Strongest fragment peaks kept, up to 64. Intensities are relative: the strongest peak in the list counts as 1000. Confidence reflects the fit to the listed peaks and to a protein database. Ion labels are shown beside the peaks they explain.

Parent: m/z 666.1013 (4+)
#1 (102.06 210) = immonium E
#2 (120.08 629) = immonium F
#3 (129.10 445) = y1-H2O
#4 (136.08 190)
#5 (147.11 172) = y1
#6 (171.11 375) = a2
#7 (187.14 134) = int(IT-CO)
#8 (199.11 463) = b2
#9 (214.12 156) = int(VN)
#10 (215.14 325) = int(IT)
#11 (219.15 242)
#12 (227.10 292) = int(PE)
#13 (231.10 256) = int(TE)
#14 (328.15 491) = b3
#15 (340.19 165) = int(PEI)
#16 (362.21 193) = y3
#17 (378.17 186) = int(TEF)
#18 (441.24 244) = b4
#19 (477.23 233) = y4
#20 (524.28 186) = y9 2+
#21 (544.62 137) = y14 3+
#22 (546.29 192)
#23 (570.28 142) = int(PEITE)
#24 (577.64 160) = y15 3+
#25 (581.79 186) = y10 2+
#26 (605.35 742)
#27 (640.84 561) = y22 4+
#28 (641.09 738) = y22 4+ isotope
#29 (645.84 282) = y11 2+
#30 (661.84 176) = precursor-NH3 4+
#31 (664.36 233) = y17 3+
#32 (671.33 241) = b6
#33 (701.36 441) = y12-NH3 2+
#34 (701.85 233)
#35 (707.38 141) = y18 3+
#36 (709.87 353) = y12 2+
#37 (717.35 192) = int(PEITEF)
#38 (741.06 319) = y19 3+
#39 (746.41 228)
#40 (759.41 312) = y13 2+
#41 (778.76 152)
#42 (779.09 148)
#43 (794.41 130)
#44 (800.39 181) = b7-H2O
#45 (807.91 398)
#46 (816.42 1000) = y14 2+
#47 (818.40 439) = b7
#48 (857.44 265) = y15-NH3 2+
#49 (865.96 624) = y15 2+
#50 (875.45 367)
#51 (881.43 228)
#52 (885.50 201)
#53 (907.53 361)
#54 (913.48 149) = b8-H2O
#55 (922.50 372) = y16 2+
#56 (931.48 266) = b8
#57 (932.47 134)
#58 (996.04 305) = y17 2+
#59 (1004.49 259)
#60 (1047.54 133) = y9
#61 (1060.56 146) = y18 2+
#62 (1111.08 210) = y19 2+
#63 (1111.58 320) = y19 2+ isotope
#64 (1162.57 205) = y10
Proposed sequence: TPEITEFLVNVQKDTNNLKDNTK, probability 99%
Elemental formula: C115H189N31O41
Calculated mass: 2660.3657 Da
Share of listed intensity explained: 77%
Bonds covered: 17 of 22
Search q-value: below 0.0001
Measured neutral mass: 2660.376 Da
Residues whose order the peaks leave open: T15-K19, N21-T22

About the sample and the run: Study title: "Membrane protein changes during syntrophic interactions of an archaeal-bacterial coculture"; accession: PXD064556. Species in the dataset: Nitratidesulfovibrio vulgaris str. Hildenborough and Methanococcus maripaludis S2. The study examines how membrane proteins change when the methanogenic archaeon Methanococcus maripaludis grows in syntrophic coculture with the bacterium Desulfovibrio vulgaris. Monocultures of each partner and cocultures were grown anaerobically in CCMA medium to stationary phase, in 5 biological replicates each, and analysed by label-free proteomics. Sample details: treatment: monoculture; material: whole cells; medium: CCMA medium, anaerobic, 37 °C; time: stationary phase. Protein cleavage by trypsin. The mass spectrometer used was Orbitrap Exploris 480, with HCD as the fragmentation method.